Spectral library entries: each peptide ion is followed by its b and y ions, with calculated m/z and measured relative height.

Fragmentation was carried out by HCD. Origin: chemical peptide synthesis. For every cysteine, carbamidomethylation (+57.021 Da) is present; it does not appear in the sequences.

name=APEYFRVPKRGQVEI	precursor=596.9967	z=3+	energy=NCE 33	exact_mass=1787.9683
peak_mz, RelativeIntensity [%], annotation
132.102, 19, y(1)
169.097, 12, b(2)
261.145, 1, y(2)
298.140, 5, b(3)
461.203, 1, b(4)
463.775, 2, y(8)++
622.849, 1, b(10)++
664.893, 12, y(11)++
701.394, 3, y(6)
715.389, 17, b(12)++
746.425, 52, y(12)++
764.923, 10, b(13)++
810.946, 100, y(13)++
829.444, 36, b(14)++
859.473, 45, y(14)++
926.542, 5, y(8)
1025.610, 1, y(9)

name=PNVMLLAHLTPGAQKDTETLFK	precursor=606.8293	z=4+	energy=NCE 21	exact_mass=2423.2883
peak_mz, RelativeIntensity [%], annotation
147.113, 13, y(1)
212.103, 55, b(2)
294.181, 13, y(2)
311.171, 28, b(3)
438.742, 21, b(8)++
491.266, 10, y(8)++
495.284, 21, b(9)++
516.947, 28, y(14)+++
545.807, 22, b(10)++
562.633, 20, y(15)+++
562.971, 27, b(16)+++
667.851, 48, y(12)++
705.382, 60, y(19)+++
718.375, 36, y(13)++
738.403, 100, y(6)
738.405, 100, y(20)+++
739.417, 51, b(7)
774.917, 31, y(14)++
776.419, 83, y(21)+++
843.446, 15, y(15)++
853.430, 26, y(7)
878.965, 15, y(16)++

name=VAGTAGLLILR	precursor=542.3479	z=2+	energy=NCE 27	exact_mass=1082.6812
peak_mz, RelativeIntensity [%], annotation
171.113, 53, b(2)
228.134, 16, b(3)
288.203, 7, y(2)
329.182, 17, b(4)
401.287, 15, y(3)
492.814, 6, y(10)++
514.371, 21, y(4)
684.477, 49, y(6)
755.514, 54, y(7)
856.561, 10, y(8)
913.583, 100, y(9)
984.620, 27, y(10)

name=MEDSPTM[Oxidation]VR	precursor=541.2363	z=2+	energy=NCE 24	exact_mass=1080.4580
peak_mz, RelativeIntensity [%], annotation
175.119, 4, y(1)
261.090, 67, b(2)
274.187, 4, y(2)
310.165, 7, y(5)++
353.681, 2, y(6)++
376.117, 22, b(3)
411.195, 2, y(7)++
421.223, 2, y(3)
463.149, 18, b(4)
475.716, 3, y(8)++
522.270, 4, y(4)
560.202, 1, b(5)
619.323, 54, y(5)
661.250, 1, b(6)
706.355, 31, y(6)
808.285, 1, b(7)
821.382, 100, y(7)
907.354, 1, b(8)
950.425, 25, y(8)

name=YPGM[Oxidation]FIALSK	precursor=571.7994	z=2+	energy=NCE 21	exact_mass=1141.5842
peak_mz, RelativeIntensity [%], annotation
147.113, 11, y(1)
234.145, 11, y(2)
261.123, 14, b(2)
418.266, 3, y(4)
441.741, 6, y(8)++
465.180, 3, b(4)
490.268, 100, y(9)++
678.419, 6, y(6)
725.333, 3, b(6)
882.475, 35, y(8)
909.454, 10, b(8)
979.528, 8, y(9)

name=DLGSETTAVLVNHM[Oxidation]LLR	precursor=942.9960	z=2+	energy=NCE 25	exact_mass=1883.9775
peak_mz, RelativeIntensity [%], annotation
175.119, 24, y(1)
229.118, 10, b(2)
286.140, 8, b(3)
288.203, 8, y(2)
373.172, 7, b(4)
401.287, 12, y(3)
502.214, 12, b(5)
548.323, 13, y(4)
555.826, 2, y(9)++
591.345, 3, y(10)++
603.262, 14, b(6)
641.869, 8, y(11)++
685.381, 20, y(5)
692.392, 23, y(12)++
704.310, 10, b(7)
756.914, 10, y(13)++
775.347, 32, b(8)
799.424, 61, y(6)
800.430, 30, y(14)++
828.941, 45, y(15)++
874.415, 37, b(9)
885.483, 29, y(16)++
898.493, 67, y(7)
987.499, 21, b(10)
1011.577, 100, y(8)
1086.568, 12, b(11)
1110.645, 61, y(9)
1181.682, 41, y(10)
1200.611, 2, b(12)
1282.730, 29, y(11)
1337.670, 4, b(13)
1383.778, 28, y(12)
1484.705, 4, b(14)
1512.820, 5, y(13)
1597.789, 2, b(15)
1599.852, 2, y(14)
1656.874, 3, y(15)
1710.873, 5, b(16)

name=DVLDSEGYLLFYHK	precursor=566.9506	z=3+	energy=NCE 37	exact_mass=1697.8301
peak_mz, RelativeIntensity [%], annotation
147.113, 15, y(1)
215.103, 91, b(2)
284.172, 100, y(2)
328.187, 4, b(3)
354.197, 2, y(5)++
410.739, 2, y(6)++
443.214, 2, b(4)
447.235, 62, y(3)
492.271, 2, y(7)++
520.782, 9, y(8)++
585.303, 3, y(9)++
594.303, 76, y(4)
628.819, 7, y(10)++
686.333, 5, y(11)++
707.388, 66, y(5)
716.310, 2, b(7)
742.875, 2, y(12)++
792.409, 2, y(13)++
820.472, 53, y(6)
879.373, 1, b(8)
983.535, 17, y(7)
1040.556, 52, y(8)
1169.599, 10, y(9)
1256.631, 13, y(10)
1371.658, 8, y(11)

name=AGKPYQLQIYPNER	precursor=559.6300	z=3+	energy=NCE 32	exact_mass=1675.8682
peak_mz, RelativeIntensity [%], annotation
129.066, 3, b(2)
175.119, 7, y(1)
257.161, 5, b(3)
258.132, 13, y(4)++
259.142, 1, b(5)++
304.162, 2, y(2)
323.171, 13, b(6)++
339.664, 7, y(5)++
354.214, 1, b(4)
379.713, 7, b(7)++
418.204, 5, y(3)
443.743, 6, b(8)++
500.285, 1, b(9)++
515.257, 100, y(4)
516.777, 1, y(8)++
517.277, 7, b(5)
645.336, 34, b(6)
678.321, 63, y(5)
687.364, 1, b(12)++
710.865, 1, y(11)++
758.420, 17, b(7)
774.912, 1, y(12)++
791.405, 52, y(6)
803.423, 1, y(13)++
886.478, 16, b(8)
919.463, 14, y(7)
999.562, 7, b(9)
1032.547, 4, y(8)
1160.606, 1, y(9)
1162.625, 1, b(10)
1323.669, 1, y(10)

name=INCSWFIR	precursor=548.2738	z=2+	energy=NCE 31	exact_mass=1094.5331
peak_mz, RelativeIntensity [%], annotation
175.119, 19, y(1)
228.134, 25, b(2)
288.203, 13, y(2)
388.165, 7, b(3)
434.710, 6, y(6)++
435.271, 27, y(3)
475.197, 2, b(4)
491.732, 5, y(7)++
621.351, 36, y(4)
708.383, 56, y(5)
808.345, 1, b(6)
868.413, 100, y(6)
982.456, 66, y(7)